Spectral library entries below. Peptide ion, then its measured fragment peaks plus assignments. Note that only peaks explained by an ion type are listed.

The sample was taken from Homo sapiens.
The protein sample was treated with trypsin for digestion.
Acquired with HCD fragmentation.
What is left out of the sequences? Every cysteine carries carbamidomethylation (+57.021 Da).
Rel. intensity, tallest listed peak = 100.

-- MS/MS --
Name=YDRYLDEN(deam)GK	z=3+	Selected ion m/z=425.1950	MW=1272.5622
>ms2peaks
- m/z 102.055 I 18 = immonium E
- m/z 129.102 I 28 = y(1)-H2O
- m/z 130.086 I 15 = y(1)-NH3
- m/z 136.076 I 100 = immonium Y
- m/z 147.113 I 19 = y(1)
- m/z 204.134 I 41 = y(2)
- m/z 301.151 I 7 = y(3)-H2O
- m/z 319.162 I 23 = y(3)
- m/z 430.190 I 11 = y(4)-H2O
- m/z 435.198 I 11 = b(3)
- m/z 448.201 I 13 = y(4)
- m/z 498.240 I 9 = y(8)++
- m/z 546.752 I 10 = y(9)-H2O++
- m/z 548.283 I 7 = internal DRYL
- m/z 555.758 I 24 = y(9)++
- m/z 563.232 I 13 = y(5)
- m/z 598.262 I 9 = b(4)
- m/z 826.374 I 7 = b(6)
Estimated confidence: 99%

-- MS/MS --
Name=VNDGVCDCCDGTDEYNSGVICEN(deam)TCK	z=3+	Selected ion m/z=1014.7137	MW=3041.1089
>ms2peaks
- m/z 245.075 I 7 = internal DE
- m/z 369.141 I 10 = b(4)-NH3
- m/z 386.167 I 26 = b(4)
- m/z 457.239 I 8 = a(5)
- m/z 485.236 I 13 = b(5)
- m/z 523.218 I 18 = y(4)
- m/z 645.263 I 10 = b(6)
- m/z 652.257 I 15 = y(5)
- m/z 760.294 I 11 = b(7)
- m/z 795.271 I 10 = y(6)-NH3
- m/z 812.290 I 85 = y(6)
- m/z 925.375 I 100 = y(7)
- m/z 1024.449 I 13 = y(8)
- m/z 1081.469 I 39 = y(9)
- m/z 1168.505 I 36 = y(10)
- m/z 1195.374 I 11 = b(10)
- m/z 1265.516 I 12 = y(11)-NH3
- m/z 1282.547 I 35 = y(11)
- m/z 1597.508 I 9 = b(14)
Estimated confidence: 99%

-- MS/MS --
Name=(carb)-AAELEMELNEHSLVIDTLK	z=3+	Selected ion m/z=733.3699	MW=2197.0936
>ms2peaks
- m/z 186.087 I 59 = b(2)
- m/z 201.087 I 36 = internal AE
- m/z 201.124 I 18 = internal SL
- m/z 215.139 I 34 = internal TL
- m/z 243.133 I 29 = internal EL
- m/z 315.130 I 100 = b(3)
- m/z 361.246 I 22 = y(3)
- m/z 428.213 I 25 = b(4)
- m/z 476.271 I 25 = y(4)
- m/z 557.258 I 17 = b(5)
- m/z 589.357 I 24 = y(5)
- m/z 634.849 I 21 = y(11)++
- m/z 688.428 I 26 = y(6)
- m/z 691.386 I 36 = y(12)++
- m/z 746.908 I 18 = y(13)-H2O++
- m/z 755.906 I 40 = y(13)++
- m/z 821.428 I 87 = y(14)++
- m/z 876.945 I 31 = y(15)-H2O++
- m/z 885.951 I 71 = y(15)++
- m/z 888.543 I 26 = y(8)
- m/z 942.492 I 70 = y(16)++
- m/z 1007.006 I 22 = y(17)++
- m/z 1025.589 I 22 = y(9)
- m/z 1042.532 I 26 = y(18)++
- m/z 1268.688 I 28 = y(11)
Estimated confidence: 99%